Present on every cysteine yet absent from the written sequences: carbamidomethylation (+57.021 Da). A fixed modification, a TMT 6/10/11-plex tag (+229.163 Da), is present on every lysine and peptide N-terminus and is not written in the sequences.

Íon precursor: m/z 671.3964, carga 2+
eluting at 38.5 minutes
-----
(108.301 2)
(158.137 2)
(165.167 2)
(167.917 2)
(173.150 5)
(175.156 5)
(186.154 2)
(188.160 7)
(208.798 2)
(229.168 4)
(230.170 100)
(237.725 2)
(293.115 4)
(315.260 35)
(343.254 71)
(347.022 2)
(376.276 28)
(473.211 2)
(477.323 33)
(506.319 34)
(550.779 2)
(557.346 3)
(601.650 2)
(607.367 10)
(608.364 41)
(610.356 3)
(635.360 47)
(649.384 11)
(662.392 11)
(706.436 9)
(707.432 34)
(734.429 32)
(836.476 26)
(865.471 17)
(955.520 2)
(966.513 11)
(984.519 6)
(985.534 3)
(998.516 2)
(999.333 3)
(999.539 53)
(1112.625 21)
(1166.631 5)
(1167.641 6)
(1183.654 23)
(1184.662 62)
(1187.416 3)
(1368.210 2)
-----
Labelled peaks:
m/z 230.17: tag ion
m/z 293.12: internal-YE
m/z 315.26: a1
m/z 343.25: b1
m/z 376.28: y1
m/z 477.32: y2
m/z 506.32: b2
m/z 607.37: a3
m/z 608.36: y3
m/z 635.36: b3
m/z 662.39: prec-H2O++
m/z 706.44: a4
m/z 707.43: y4
m/z 734.43: b4
m/z 836.48: y5
m/z 865.47: b5
m/z 966.51: b6
m/z 999.54: y6
Best match: LYEVMTK - near certain, 99%
PTMs: only the fixed ones
Molecular formula: C56[13C]8H106N10[15N]2O16S
Monoisotopic mass: 1340.7780 Da
Mass error: +0.2 ppm
Backbone bonds with an ion: 6 of 6
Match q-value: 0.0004
Order not fixed by the main ion series: none

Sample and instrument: The origin of the sample is Mus musculus. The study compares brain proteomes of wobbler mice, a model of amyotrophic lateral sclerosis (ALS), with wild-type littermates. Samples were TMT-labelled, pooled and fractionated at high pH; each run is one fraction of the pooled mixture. Sample details: material: brain; tmt mix: wobbler and wild type; fraction: 5. Protease used: trypsin. Tandem mass spectra were obtained on Q Exactive.